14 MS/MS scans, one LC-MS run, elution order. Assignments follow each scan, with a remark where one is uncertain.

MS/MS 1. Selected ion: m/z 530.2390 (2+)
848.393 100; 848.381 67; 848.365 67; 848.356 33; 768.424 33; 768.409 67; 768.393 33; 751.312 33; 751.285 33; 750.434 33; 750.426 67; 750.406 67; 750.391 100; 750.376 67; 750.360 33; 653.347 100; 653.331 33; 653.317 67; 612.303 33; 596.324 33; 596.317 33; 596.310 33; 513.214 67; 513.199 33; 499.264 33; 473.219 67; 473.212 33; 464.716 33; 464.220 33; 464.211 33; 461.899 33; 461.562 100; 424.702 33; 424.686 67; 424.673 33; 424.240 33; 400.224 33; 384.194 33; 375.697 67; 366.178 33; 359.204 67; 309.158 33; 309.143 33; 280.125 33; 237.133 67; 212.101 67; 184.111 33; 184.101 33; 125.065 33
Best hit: NPPGPAS(+79.97)PSR, firm, 98%
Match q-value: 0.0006; Precursor neutral mass: 1058.463 Da; Residues the ladder does not order: P5-S7, P8-R10
Fragment matches:
184.111	a2
212.101	b2
309.158	b3
359.204	y3
366.178	b4
375.697	y8-H3PO4^2+
424.686	y8^2+
464.211	y9-H2O^2+
464.716	y9-H2O^2+ 13C
473.212	y9^2+
499.264	y5-H3PO4
596.317	y6-H3PO4
653.331	y7-H3PO4
750.391	y8-H3PO4
751.312	y7
848.365	y8

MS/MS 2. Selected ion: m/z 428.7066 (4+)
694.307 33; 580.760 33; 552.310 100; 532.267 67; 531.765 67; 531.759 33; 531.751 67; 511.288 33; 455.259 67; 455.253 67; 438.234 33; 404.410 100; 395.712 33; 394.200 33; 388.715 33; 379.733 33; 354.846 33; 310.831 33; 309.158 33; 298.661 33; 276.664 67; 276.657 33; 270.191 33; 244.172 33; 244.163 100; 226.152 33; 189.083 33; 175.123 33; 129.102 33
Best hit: RVS(+79.97)RDAHGSNPPNPK, fair, 65%; else RVSRDAHGS(+79.97)NPPNPK, speculative, 25%
Precursor neutral mass: 1710.797 Da
Fragment matches (top candidate):
129.102	y1-H2O
244.163	y2
276.664	y5^2+
298.661	b5-H3PO4^2+
309.158	int NPP
438.234	y4-NH3
455.259	y4
531.765	b10-H3PO4^2+
532.267	b10-H3PO4^2+ 13C
552.310	y5
580.760	b10^2+
694.307	b5

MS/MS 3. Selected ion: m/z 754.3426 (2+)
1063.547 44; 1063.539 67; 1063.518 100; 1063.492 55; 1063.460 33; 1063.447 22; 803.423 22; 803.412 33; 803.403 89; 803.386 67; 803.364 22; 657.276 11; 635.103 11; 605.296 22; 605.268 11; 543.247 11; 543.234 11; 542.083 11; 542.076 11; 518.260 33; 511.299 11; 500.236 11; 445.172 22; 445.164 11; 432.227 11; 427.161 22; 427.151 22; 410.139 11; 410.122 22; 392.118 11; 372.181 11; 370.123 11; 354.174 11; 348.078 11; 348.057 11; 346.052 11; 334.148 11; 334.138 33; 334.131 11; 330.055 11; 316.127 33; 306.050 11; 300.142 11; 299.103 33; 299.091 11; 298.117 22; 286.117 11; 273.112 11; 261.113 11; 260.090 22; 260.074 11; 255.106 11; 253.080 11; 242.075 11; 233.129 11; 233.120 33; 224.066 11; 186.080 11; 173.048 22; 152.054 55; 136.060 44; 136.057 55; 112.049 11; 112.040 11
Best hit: DGSGQPYPTSEQNK, good, 90%
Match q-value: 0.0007; Precursor neutral mass: 1506.671 Da; Residues the ladder does not order: D1-S3, G4-Q5, P6-Y7, P8-T9, E11-K14
Fragment matches:
242.075	b3-H2O
260.090	b3
299.103	b4-H2O
372.181	y3-NH3
427.161	b5-H2O
445.164	b5
500.236	y4-H2O
518.260	y4
543.247	int PTSEQ
605.296	y5
803.386	y7
1063.518	y9

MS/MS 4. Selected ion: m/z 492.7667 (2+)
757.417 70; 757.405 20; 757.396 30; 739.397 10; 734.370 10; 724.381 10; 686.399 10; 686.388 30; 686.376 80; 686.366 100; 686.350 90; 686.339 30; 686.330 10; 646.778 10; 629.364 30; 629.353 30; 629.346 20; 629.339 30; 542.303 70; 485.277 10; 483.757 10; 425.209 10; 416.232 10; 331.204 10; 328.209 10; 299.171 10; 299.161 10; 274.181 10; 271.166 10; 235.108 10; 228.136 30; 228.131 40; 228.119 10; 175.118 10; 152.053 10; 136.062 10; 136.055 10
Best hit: GGLAGSGPGGVR, firm, 99%
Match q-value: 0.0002; Precursor neutral mass: 983.519 Da; Residues the ladder does not order: G1-L3, P8-G9, G10-V11
Fragment matches:
175.118	y1
228.136	b3
299.171	b4
331.204	y3
425.209	b6-H2O
483.757	prec-H2O^2+
485.277	y5
542.303	y6
629.339	y7
686.350	y8
739.397	y9-H2O
757.396	y9

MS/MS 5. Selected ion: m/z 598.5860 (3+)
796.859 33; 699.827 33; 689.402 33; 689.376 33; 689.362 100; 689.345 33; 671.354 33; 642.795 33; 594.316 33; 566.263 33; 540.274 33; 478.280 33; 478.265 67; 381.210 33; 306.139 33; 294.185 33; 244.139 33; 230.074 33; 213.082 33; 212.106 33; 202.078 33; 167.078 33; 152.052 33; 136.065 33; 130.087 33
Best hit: NDS(+79.97)LSRNS(+79.97)APNPSFK, tentative, 50%; else NDSLS(+79.97)RNS(+79.97)APNPSFK, speculative, 20%; else NDS(+79.97)LS(+79.97)RNSAPNPSFK, speculative, 20%
Precursor neutral mass: 1792.736 Da
Fragment matches (top candidate):
130.087	y1-NH3
230.074	b2
294.185	y2
381.210	y3
478.265	y4
642.795	y11^2+
671.354	y6-H2O
689.362	y6

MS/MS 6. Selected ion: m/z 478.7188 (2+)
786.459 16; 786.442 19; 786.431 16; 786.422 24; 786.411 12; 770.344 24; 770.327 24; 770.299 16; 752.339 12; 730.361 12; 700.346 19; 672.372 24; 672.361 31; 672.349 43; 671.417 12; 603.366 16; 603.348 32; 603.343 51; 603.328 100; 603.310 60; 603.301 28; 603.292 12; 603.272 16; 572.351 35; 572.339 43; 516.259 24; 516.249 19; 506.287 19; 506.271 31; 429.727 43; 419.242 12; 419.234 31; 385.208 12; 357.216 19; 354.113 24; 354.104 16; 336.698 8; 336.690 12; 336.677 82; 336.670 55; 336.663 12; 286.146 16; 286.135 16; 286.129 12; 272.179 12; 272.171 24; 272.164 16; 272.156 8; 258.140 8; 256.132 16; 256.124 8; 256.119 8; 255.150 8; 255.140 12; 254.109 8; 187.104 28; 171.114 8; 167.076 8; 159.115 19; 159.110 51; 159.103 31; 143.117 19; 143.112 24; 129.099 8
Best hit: SVS(+79.97)PSFPR, good, 95%
Precursor neutral mass: 955.423 Da; Residues the ladder does not order: S1-V2, P7-R8
Fragment matches:
159.115	a2
256.132	b3-H3PO4
272.171	y2
336.677	y6-H3PO4^2+
354.104	b3
419.242	y3
429.727	prec-H3PO4^2+
506.271	y4
603.328	y5
672.349	y6-H3PO4
770.327	y6

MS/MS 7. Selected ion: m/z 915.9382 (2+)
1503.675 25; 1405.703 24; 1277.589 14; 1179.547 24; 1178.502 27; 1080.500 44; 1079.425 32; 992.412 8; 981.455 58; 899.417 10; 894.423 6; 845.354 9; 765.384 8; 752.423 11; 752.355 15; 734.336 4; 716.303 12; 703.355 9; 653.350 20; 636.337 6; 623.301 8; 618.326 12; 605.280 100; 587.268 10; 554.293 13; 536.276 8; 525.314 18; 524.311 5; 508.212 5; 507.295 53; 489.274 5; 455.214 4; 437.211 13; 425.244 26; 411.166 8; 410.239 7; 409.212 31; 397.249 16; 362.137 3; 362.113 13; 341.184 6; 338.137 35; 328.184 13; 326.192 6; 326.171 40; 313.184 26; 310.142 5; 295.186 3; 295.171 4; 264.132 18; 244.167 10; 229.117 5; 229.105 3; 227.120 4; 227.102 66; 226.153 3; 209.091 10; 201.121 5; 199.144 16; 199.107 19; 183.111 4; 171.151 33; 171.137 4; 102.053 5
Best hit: VVEPEVVSEEEPPS(+79.97)PK, firm, 99%
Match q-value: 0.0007; Precursor neutral mass: 1829.862 Da; Residues the ladder does not order: P15-K16
Fragment matches:
171.151	a2
199.107	int EP-CO
199.144	b2
209.091	int EP-H2O
227.102	int EP
244.167	y2
313.184	y3-H3PO4
326.171	int VEP
328.184	b3
362.113	int PPS(+79.97)
397.249	a4
410.239	y4-H3PO4
411.166	y3
425.244	b4
455.214	int VEPE
507.295	y5-H3PO4
508.212	y4
536.276	b5-H2O
554.293	b5
587.268	y5-H2O
605.280	y5
636.337	y6-H3PO4
653.350	b6
703.355	y13-H3PO4^2+
716.303	y6-H2O
752.423	b7
765.384	y7-H3PO4
845.354	y7-H2O
894.423	y8-H3PO4
981.455	y9-H3PO4
992.412	y8
1079.425	y9
1080.500	y10-H3PO4
1178.502	y10
1277.589	y11
1405.703	y13-H3PO4
1503.675	y13

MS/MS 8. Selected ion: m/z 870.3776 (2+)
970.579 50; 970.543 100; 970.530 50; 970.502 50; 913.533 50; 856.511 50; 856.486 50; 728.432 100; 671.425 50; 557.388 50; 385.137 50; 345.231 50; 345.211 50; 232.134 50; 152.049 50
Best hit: AES(+79.97)DGDDGGGAGGGVLLGR, good, 90%
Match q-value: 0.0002; Precursor neutral mass: 1738.741 Da; Residues the ladder does not order: A1-D7, G10-A11, V15-L16, L17-R19
Fragment matches:
345.231	y3
385.137	b4-H3PO4
557.388	y5
671.425	y7
728.432	y8
856.511	y10
913.533	y11
970.543	y12

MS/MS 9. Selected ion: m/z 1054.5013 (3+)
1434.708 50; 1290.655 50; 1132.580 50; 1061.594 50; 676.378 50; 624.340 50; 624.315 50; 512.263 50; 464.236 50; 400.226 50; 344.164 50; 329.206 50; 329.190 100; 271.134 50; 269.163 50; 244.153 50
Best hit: AAPGAGAGAPGS(+79.97)PTAAGAAGDAGSSAASNALFEAPGR, tentative, 50%; else AAPGAGAGAPGSPT(+79.97)AAGAAGDAGSSAASNALFEAPGR, speculative, 10%
Precursor neutral mass: 3160.482 Da
Fragment matches (top candidate):
329.190	y3
624.315	b9
1132.580	y11
1290.655	y13
1434.708	y15

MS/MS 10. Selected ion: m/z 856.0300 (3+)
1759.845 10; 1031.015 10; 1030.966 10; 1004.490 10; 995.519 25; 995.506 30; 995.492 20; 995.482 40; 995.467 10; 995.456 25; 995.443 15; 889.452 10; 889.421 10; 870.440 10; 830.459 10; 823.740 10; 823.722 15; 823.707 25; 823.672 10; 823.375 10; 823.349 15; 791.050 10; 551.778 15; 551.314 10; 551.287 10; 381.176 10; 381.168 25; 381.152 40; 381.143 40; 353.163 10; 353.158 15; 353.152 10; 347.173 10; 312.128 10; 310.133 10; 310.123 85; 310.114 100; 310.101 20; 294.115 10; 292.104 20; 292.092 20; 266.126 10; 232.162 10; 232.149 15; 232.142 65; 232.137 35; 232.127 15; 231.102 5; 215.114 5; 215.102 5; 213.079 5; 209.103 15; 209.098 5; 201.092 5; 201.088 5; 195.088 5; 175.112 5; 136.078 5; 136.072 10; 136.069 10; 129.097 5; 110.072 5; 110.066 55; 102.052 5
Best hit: DGHAPDS(+79.97)LS(+79.97)FYDDRLAIGEDGR, speculative, 30%; else DGHAPDS(+79.97)LSFY(+79.97)DDRLAIGEDGR, speculative, 15%; else DGHAPDSLS(+79.97)FY(+79.97)DDRLAIGEDGR, speculative, 15%
Precursor neutral mass: 2565.068 Da
Fragment matches (top candidate):
110.072	immonium H
136.078	immonium Y
215.114	y2-NH3
232.142	y2
266.126	int GHA
292.104	b3-H2O
310.114	b3
347.173	y3
353.158	a4
381.152	b4
551.287	y10^2+
823.349	prec-H3PO4^3+

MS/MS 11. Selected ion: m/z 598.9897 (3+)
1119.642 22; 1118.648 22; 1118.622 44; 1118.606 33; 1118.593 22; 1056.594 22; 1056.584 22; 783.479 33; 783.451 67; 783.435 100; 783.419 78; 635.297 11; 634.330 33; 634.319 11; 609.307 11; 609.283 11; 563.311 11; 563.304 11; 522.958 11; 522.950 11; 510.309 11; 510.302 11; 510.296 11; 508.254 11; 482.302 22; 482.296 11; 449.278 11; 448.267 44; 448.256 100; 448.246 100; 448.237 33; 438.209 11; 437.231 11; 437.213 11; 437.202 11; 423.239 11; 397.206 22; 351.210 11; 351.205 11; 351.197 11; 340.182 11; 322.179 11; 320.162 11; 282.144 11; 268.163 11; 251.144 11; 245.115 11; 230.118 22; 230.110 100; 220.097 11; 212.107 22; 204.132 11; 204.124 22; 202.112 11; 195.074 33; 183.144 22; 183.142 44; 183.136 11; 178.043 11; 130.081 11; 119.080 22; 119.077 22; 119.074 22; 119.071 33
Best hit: TQPIEGLTAHLADPFGK, good, 90%
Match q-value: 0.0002; Precursor neutral mass: 1793.947 Da; Residues the ladder does not order: T1-Q2, P3-L11, G16-K17
Fragment matches:
204.132	y2
212.107	b2-H2O
230.110	b2
282.144	y5^2+
351.205	y3
397.206	int PIEG
437.213	int HLAD
448.256	y4
609.283	b6-NH3
634.319	y6
783.419	y15^2+

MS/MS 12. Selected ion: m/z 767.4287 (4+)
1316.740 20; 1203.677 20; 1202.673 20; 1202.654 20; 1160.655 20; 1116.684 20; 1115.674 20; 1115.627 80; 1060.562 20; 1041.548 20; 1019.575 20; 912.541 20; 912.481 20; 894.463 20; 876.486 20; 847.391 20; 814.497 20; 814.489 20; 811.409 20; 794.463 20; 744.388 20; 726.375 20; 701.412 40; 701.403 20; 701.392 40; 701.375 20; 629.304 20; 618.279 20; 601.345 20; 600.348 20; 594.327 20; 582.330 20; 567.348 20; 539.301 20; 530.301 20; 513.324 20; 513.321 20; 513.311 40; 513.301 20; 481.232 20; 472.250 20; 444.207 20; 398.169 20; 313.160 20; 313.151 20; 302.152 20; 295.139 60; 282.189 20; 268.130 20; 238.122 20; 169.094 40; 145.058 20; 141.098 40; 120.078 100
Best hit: LVAGTGTSGPAFVPAGSPIAISPGFLTSPAVAR, good, 90%
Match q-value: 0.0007; Precursor neutral mass: 3065.686 Da; Residues the ladder does not order: L1-G9, P10-A11, F12-I21, P23-F25, P29-R33
Fragment matches:
120.078	immonium F
302.152	int PGF
313.151	int SGPA
513.311	y5
582.330	b7-H2O
600.348	y6
701.392	y7
726.375	b9-H2O
744.388	b9
814.489	y8
894.463	b11-H2O
912.481	b11
1041.548	b12-H2O
1115.627	y11
1202.654	y12

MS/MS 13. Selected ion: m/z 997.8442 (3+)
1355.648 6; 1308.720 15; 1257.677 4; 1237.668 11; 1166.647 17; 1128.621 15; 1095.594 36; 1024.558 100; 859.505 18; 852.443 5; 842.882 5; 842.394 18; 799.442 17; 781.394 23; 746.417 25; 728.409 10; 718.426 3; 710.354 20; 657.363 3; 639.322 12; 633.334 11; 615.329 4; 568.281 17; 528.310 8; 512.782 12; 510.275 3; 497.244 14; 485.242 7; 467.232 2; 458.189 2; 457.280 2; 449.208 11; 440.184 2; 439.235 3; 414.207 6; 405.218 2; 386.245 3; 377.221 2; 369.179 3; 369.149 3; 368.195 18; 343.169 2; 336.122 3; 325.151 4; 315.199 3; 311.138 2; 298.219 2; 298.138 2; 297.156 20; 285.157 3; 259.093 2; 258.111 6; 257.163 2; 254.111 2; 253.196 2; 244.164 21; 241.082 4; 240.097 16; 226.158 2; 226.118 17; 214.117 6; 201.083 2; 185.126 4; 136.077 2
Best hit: IALGYDILS(+79.97)EAEEQAAAAAPQAAEAAAAPK, good, 90%
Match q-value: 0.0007; Precursor neutral mass: 2990.511 Da; Residues the ladder does not order: I1-L3, G4-D6, S9-E12, E13-A15, P20-Q21, P29-K30
Fragment matches:
136.077	immonium Y
226.158	y2-H2O
244.164	y2
258.111	int EQ
259.093	int EE
285.157	int AAAA
297.156	int APQ
298.219	b3
336.122	int GYD
368.195	int AAPQ
386.245	y4
405.218	int ALGY
449.208	int LGYD
457.280	y5
497.244	int PQAAE
512.782	y11^2+
528.310	y6
568.281	int PQAAEA
615.329	b6-H2O
633.334	b6
657.363	y7
718.426	a7
728.409	b7-H2O
746.417	b7
799.442	y9
859.505	b8
1024.558	y11
1095.594	y12
1128.621	b11-H3PO4
1166.647	y13
1237.668	y14
1308.720	y15
1355.648	b12

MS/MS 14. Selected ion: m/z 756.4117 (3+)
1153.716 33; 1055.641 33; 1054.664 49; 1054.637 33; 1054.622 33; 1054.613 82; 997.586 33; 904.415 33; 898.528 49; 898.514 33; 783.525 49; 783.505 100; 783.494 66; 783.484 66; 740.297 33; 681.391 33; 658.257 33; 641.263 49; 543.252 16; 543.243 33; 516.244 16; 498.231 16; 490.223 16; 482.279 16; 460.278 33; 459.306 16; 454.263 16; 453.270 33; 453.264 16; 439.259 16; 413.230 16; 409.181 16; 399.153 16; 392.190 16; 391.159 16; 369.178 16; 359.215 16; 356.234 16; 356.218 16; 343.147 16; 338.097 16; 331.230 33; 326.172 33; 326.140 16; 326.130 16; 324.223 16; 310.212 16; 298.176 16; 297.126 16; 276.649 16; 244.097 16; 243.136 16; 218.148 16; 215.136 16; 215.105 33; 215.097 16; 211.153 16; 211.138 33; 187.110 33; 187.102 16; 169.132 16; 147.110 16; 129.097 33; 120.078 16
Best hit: DVAENEVFPLVGVDPLIEIAK, firm, 99%
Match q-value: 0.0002; Precursor neutral mass: 2266.213 Da; Residues the ladder does not order: D1-V2, A3-E6, V7-F8, P9-V11, P15-I17
Fragment matches:
120.078	immonium F
147.110	y1
187.110	a2
215.105	b2
218.148	y2
310.212	int PLV
326.172	int DPL
331.230	y3
356.218	int LIE
369.178	int GVDP
453.270	int PLIE
460.278	y4
658.257	b6
740.297	b7-NH3
783.494	y7
898.528	y8
904.415	b8
997.586	y9
1054.613	y10

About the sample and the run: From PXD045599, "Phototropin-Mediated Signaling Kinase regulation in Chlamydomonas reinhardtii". Organism: Chlamydomonas reinhardtii. The enzyme used for digestion was trypsin. Acquisition instrument: TripleTOF 5600.